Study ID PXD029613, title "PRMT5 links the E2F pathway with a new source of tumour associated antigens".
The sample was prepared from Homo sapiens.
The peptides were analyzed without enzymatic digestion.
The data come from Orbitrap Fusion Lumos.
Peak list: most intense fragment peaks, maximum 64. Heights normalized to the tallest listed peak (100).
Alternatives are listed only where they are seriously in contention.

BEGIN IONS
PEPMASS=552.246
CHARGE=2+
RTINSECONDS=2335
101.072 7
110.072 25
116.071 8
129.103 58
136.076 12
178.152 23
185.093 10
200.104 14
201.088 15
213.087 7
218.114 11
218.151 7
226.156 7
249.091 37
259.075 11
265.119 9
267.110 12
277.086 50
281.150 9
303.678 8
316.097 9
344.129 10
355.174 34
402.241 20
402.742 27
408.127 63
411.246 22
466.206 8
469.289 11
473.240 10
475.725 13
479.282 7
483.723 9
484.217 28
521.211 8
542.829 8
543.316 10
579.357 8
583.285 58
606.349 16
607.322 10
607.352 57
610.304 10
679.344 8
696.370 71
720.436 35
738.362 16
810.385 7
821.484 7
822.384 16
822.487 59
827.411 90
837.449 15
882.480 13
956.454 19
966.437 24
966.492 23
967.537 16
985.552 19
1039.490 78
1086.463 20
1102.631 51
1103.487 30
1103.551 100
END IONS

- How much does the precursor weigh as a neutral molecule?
  A neutral mass of 1102.477 Da follows from (m/z − 1.00728) × 2.

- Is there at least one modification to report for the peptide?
  Yes, it bears oxidation on M1.

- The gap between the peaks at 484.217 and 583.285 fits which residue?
  Taking the difference yields 99.068, in agreement with valine (V), residue mass 99.068.

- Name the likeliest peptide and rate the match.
  M[+15.9949]EMLVEHQA (almost certain, 99%)

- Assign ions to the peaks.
  - y2, 218.114
- y3, 355.174
- y4, 484.217
- y5, 583.285
- y6, 696.370
- y7, 827.411
- y8, 956.454
- b2, 277.086
- b3, 408.127
- b4, 521.211
- y2-H2O, 200.104
- y2-NH3, 201.088
- y4-H2O, 466.206
- y6-NH3, 679.344
- y7-NH3, 810.385
- b2-CH4SO, 213.087
- b2-H2O, 259.075
- b3-CH4SO, 344.129
- b7-CH4SO, 822.384
- a2, 249.091
- prec, 1103.487
- imm. Q, 101.072
- imm. H, 110.072

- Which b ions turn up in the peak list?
  b2, b3 and b4.

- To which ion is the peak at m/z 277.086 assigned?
  m/z 277.086 = b2; the first 2 residues (ME), charge 1+.

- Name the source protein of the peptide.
  26S proteasome non-ATPase regulatory subunit 13 (PSMD13, Q9UNM6), residues 363 to 371.